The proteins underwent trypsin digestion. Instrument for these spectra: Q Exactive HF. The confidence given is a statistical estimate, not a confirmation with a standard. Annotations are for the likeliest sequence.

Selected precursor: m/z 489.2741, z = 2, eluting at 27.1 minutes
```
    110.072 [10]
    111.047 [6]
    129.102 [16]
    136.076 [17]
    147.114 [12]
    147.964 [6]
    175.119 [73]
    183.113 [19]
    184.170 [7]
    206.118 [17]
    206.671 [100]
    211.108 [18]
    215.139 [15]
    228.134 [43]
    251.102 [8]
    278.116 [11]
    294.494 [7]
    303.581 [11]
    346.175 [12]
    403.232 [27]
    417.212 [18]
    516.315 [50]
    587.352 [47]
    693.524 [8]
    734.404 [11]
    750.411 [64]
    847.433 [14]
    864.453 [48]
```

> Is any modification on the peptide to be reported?
None.

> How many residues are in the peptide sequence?
Number of residues: 8.

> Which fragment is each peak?
175.119: y(1)
750.411: y(6)
516.315: y(4)
864.453: y(7)
587.352: y(5)
228.134: b(2)
403.232: y(3)
211.108: b(2)-NH3
136.076: immonium Y
847.433: y(7)-NH3
278.116: internal NY

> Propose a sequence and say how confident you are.
INYAIVER 0.99

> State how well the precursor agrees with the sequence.
From the calculated m/z, 489.2744, an error of -0.5 ppm follows.

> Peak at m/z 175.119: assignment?
m/z 175.119 is labelled y(1), which refers to the last residue (R), charge 1+.

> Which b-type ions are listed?
b2.